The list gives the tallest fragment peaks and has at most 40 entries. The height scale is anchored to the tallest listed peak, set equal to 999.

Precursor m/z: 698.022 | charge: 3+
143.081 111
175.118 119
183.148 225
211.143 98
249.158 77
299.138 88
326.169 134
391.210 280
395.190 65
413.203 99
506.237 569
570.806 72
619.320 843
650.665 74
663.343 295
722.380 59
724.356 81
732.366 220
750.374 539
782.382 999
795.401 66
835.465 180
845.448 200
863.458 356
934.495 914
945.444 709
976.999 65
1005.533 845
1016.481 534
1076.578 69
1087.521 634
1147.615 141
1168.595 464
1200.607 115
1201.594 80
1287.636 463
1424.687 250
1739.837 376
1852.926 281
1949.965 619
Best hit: AAPLDSIHSLAAYYIDCIR - 99%
Monoisotopic mass: 2091.0459 Da; Intensity explained: 72%; Backbone bonds with an ion: 14 of 18; Protein's organism: Homo sapiens
Annotation: 143.08 is b2, 175.12 is y1, 183.15 is int PL-CO, 211.14 is int PL, 326.17 is int PLD, 391.21 is y3, 413.20 is int PLDS, 506.24 is y4, 619.32 is y5, 650.67 is y17+++, 663.34 is int PLDSIH, 782.38 is y6, 945.44 is y7, 1005.53 is b10, 1016.48 is y8, 1076.58 is b11, 1087.52 is y9, 1147.62 is b12, 1200.61 is y10, 1287.64 is y11, 1424.69 is y12, 1739.84 is y15, 1852.93 is y16, 1949.97 is y17

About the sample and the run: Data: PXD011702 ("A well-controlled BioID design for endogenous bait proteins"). organism=Homo sapiens. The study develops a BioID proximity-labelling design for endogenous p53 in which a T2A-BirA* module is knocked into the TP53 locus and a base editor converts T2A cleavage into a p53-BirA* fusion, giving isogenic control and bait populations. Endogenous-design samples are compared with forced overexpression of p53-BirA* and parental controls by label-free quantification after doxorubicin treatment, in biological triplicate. Conditions of this sample: strain: HCT116; material: cells; treatment: doxorubicin and biotin; dose: doxorubicin 1 µM; biotin 50 µM; time: 24 h; medium: McCoy's 5A with dialyzed FBS; extract: streptavidin enrichment of biotinylated proteins. For digestion, trypsin was used. Instrument = Q Exactive. The software merged each recognised isotope cluster into one peak at charge 1.